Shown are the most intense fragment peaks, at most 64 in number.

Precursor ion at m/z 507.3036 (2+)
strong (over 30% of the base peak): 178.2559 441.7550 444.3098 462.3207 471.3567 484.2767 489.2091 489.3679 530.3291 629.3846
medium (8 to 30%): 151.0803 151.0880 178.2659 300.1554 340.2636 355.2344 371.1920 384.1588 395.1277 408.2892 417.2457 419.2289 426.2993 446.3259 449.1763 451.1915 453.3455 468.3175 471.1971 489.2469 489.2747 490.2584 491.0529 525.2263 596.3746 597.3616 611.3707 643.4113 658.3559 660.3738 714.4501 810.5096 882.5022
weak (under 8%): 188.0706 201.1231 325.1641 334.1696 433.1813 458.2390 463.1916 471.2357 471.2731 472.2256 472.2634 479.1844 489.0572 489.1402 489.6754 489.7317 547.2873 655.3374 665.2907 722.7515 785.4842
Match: AVEALERLI
ID confidence: weak, 55%
Next best: DLAIAIERL, very weak, 5%; another sequence or form, weak, 40%
Fragment annotation for the first candidate: {"441.7550": "b8(2+)", "530.3291": "y4", "484.2767": "b5", "882.5022": "b8", "643.4113": "y5", "371.1920": "b4", "714.4501": "y6", "300.1554": "b3"}

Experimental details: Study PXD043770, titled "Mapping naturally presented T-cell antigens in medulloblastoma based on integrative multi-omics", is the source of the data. Sampled organism(s): Homo sapiens. Sample details: material: brain tumor tissue; clinical group: medulloblastoma; extract: HLA class I immunoprecipitation (W6/32). Protease digestion: not performed. The mass spectrometer used was Orbitrap Fusion Lumos, with CID as the fragmentation method.